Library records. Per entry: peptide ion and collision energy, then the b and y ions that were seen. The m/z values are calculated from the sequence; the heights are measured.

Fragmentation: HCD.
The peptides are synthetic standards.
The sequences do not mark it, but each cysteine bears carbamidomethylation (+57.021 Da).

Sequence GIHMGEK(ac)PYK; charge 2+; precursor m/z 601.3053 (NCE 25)
<pre>
- 516.25;999 [y8++]
- 894.44;300 [y7]
- 763.40;290 [y6]
- 308.17;280 [b3]
- 407.23;120 [y3]
- 795.38;110 [b7]
- 147.11;80 [y1]
- 439.21;80 [b4]
- 1055.50;80 [b9]
- 572.79;60 [y9++]
- 577.33;60 [y4]
- 625.28;60 [b6]
- 1031.50;40 [y8]
- 706.38;20 [y5]
- 398.19;10 [b7++]
</pre>

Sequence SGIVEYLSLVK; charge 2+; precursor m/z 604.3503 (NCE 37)
<pre>
- 258.14;999 [b3]
- 851.49;749 [y7]
- 950.56;619 [y8]
- 446.30;589 [y4]
- 722.44;589 [y6]
- 246.18;350 [y2]
- 147.11;290 [y1]
- 559.38;270 [y5]
- 359.27;250 [y3]
- 145.06;150 [b2]
- 357.21;70 [b4]
- 486.26;30 [b5]
- 1063.64;20 [y9]
- 649.32;10 [b6]
- 1120.66;10 [y10]
</pre>

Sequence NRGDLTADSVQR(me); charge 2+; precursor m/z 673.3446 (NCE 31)
<pre>
- 503.29;999 [y4]
- 843.40;899 [b8]
- 443.20;480 [b4]
- 903.49;480 [y8]
- 1075.54;430 [y10]
- 1157.55;360 [b11]
- 189.13;350 [y1]
- 1029.50;210 [b10]
- 790.41;190 [y7]
- 271.15;160 [b2]
- 689.36;160 [y6]
- 930.43;130 [b9]
- 618.32;110 [y5]
- 657.33;60 [b6]
- 465.72;50 [b9++]
- 556.28;50 [b5]
- 728.37;50 [b7]
- 1018.52;30 [y9]
- 317.19;20 [y2]
- 364.69;20 [b7++]
</pre>

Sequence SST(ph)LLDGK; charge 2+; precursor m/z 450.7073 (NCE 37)
<pre>
- 204.13;999 [y2]
- 432.25;709 [y4]
- 319.16;609 [y3]
- 545.33;500 [y5]
- 147.11;330 [y1]
- 175.07;190 [b2]
- 356.09;80 [b3]
- 273.17;70 [y5++]
</pre>

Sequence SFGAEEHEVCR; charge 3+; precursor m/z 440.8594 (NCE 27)
<pre>
- 543.74;999 [y9++]
- 563.26;90 [y4]
- 700.32;90 [y5]
- 350.66;80 [y5++]
- 515.22;80 [y8++]
- 235.11;70 [b2]
- 479.71;60 [y7++]
- 617.27;60 [y10++]
- 415.18;50 [y6++]
- 434.22;50 [y3]
- 829.36;40 [y6]
- 175.12;20 [y1]
- 335.15;20 [y2]
- 958.40;20 [y7]
</pre>

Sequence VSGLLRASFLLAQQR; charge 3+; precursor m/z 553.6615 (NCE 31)
<pre>
- 780.45;999 [y14++]
- 736.94;639 [y13++]
- 502.27;250 [y4]
- 615.36;230 [y5]
- 651.89;130 [y11++]
- 931.54;130 [b9]
- 1044.62;110 [b10]
- 431.24;80 [y3]
- 187.11;70 [b2]
- 728.44;70 [y6]
- 175.12;40 [y1]
- 708.43;40 [y12++]
- 784.47;30 [b8]
- 303.18;20 [y2]
- 1157.70;20 [b11]
</pre>

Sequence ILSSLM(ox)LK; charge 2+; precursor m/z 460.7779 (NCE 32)
<pre>
- 694.38;999 [y6]
- 807.46;300 [y7]
- 227.18;210 [b2]
- 407.23;130 [y3]
- 607.35;110 [y5]
- 520.32;80 [y4]
- 260.20;70 [y2]
- 401.24;20 [b4]
</pre>

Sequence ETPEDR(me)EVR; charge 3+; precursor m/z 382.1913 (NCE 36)
<pre>
- 409.21;999 [y6++]
- 457.74;829 [y7++]
- 274.19;629 [y2]
- 344.69;609 [y5++]
- 287.18;480 [y4++]
- 175.12;440 [y1]
- 403.23;160 [y3]
- 231.10;30 [b2]
- 508.26;20 [y8++]
</pre>